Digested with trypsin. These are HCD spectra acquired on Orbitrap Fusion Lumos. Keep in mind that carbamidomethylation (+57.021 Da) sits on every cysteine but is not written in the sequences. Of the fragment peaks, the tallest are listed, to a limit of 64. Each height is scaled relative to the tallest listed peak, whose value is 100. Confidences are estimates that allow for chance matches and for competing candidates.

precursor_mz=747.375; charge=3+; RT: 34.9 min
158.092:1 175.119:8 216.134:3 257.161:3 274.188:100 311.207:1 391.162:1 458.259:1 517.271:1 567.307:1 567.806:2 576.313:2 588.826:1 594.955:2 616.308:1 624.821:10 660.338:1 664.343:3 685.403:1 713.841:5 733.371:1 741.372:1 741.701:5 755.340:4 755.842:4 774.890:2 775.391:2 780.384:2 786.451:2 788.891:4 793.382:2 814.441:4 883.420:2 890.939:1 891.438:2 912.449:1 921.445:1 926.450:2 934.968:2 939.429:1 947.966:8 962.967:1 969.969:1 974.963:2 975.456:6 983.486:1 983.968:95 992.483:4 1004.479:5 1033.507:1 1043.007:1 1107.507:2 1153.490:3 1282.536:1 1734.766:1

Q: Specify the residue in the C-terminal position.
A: R = arginine.

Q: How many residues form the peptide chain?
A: Its length is 19 residues.

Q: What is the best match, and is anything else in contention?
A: SKLEAREYRDAQEFGADVR [0.99]

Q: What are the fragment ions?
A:
- 274.188: y2
- 983.968: b17^2
- 624.821: b10^2
- 175.119: y1
- 975.456: y9-NH3
- 713.841: y12^2
- 741.701: p-NH3^3
- 1004.479: y17-NH3^2
- 992.483: y9
- 814.441: b7
- 788.891: b13^2
- 257.161: y2-NH3
- 664.343: y6
- 216.134: b2
- 974.963: b17-H2O^2
- 926.450: b16^2
- 883.420: y15-NH3^2
- 786.451: a7
- 793.382: y7
- 780.384: b13-NH3^2
- 891.438: b15^2 M+1
- 1107.507: y10
- 517.271: y5
- 741.372: p-H2O^3
- 616.308: b10-NH3^2
- 660.338: b11^2
- 1033.507: b18^2
- 458.259: b4
- 685.403: b6
- 567.307: b9^2
- 158.092: y1-NH3
- 391.162: internal-FGAD
- 890.939: b15^2
- 921.445: y8
- 311.207: b3-H2O

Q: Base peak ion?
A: m/z 274.188 is assigned as y2, that is, the last 2 residues (VR), charge 1+.

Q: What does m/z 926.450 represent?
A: The ion observed at m/z 926.450 is b16^2. It represents the first 16 residues (SKLEAREYRDAQEFGA), charge 2+.

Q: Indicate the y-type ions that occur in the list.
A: y1, y2, y5, y6, y7, y8, y9, y10 and y12.

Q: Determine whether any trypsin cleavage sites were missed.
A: After K2, R6 and R9; 3 in total.